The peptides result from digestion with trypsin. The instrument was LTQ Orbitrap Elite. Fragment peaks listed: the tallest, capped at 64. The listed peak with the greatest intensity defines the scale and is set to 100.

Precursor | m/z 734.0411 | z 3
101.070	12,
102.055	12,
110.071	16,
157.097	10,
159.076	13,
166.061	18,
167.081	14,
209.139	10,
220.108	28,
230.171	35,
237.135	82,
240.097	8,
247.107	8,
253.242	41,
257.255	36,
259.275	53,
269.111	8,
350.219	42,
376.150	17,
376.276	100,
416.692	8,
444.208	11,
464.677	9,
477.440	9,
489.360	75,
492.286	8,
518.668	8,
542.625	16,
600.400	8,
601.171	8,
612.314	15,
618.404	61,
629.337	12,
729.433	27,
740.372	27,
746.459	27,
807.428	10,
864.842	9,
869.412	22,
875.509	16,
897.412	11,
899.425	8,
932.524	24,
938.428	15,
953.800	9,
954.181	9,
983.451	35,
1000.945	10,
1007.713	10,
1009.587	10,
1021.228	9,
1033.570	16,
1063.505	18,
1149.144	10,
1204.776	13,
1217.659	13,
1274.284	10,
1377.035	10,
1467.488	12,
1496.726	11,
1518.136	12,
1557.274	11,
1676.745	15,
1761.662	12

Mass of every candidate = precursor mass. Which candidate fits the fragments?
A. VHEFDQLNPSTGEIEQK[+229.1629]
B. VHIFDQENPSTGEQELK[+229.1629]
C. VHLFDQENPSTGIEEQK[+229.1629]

B
Matched b and y fragment ions: 9 for A, 14 for B and 11 for C.

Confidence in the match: 99%
Ion assignments: 101.070 -> immonium Q, 102.055 -> immonium E, 110.071 -> immonium H, 159.076 -> TG internal, 209.139 -> a2, 230.171 -> cleaved tag, 237.135 -> b2, 350.219 -> b3, 376.276 -> y1, 489.360 -> y2, 612.314 -> b5, 618.404 -> y3, 729.433 -> y4-NH3, 740.372 -> b6, 746.459 -> y4, 869.412 -> b7, 875.509 -> y5, 932.524 -> y6, 983.451 -> b8, 1033.570 -> y7, 1217.659 -> y9